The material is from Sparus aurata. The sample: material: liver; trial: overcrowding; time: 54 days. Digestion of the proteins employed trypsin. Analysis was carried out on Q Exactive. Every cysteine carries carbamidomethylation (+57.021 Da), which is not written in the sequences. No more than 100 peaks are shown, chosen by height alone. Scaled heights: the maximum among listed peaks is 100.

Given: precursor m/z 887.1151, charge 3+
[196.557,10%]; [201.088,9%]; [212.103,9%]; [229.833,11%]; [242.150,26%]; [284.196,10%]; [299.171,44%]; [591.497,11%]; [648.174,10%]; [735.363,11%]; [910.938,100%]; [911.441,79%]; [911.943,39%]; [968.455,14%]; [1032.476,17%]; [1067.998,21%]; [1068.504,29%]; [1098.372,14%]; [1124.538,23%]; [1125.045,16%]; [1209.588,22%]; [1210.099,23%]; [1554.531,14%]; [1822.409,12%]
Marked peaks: 212.103 (int. PN), 242.150 (b2), 284.196 (int. GIL), 299.171 (b3), 910.938 (y15^2), 911.441 (y15^2 iso1), 911.943 (y15^2 iso2), 968.455 (y16^2), 1032.476 (y17^2), 1067.998 (y18^2), 1068.504 (y18^2 iso1), 1124.538 (y19^2), 1125.045 (y19^2 iso1), 1209.588 (y21^2), 1210.099 (y21^2 iso1)
Peptide matches:
- LQGILAQDPNPEFRPESANPFYR - 90%
Calculated monoisotopic mass: 2658.3190 Da; Mass error: +1.7 ppm; Intensity explained: 82%; Protein: Selenoprotein J (selenoj, A0A671Y2R8); Taxon: Sparus aurata